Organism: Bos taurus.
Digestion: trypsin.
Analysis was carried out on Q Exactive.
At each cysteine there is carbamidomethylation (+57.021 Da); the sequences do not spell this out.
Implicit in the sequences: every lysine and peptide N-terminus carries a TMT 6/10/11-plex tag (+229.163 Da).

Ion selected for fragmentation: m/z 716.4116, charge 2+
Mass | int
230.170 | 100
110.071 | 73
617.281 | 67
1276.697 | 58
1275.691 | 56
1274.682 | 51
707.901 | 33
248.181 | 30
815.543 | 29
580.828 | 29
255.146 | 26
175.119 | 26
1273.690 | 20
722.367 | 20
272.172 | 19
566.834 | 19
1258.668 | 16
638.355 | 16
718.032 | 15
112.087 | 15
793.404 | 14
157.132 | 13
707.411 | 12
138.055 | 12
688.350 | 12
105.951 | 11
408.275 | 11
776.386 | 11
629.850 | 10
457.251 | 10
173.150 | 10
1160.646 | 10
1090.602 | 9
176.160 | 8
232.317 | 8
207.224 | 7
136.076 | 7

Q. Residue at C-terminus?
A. It is arginine (R).

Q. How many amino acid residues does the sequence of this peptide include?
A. 8 amino acid residues.

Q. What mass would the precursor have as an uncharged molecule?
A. Result 1430.809 Da; calc: (m/z − 1.00728) × 2.

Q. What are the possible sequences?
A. IKDCGQPR
Probability correct: 95%
Alternatives: none in contention

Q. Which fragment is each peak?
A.
112.087	R-NH3 immonium
175.119	y1
230.170	whole tag
255.146	y2-NH3
272.172	y2
457.251	y4
580.828	b6++
617.281	y5
707.411	prec-H2O++
707.901	prec-NH3++
815.543	b3
1160.646	b6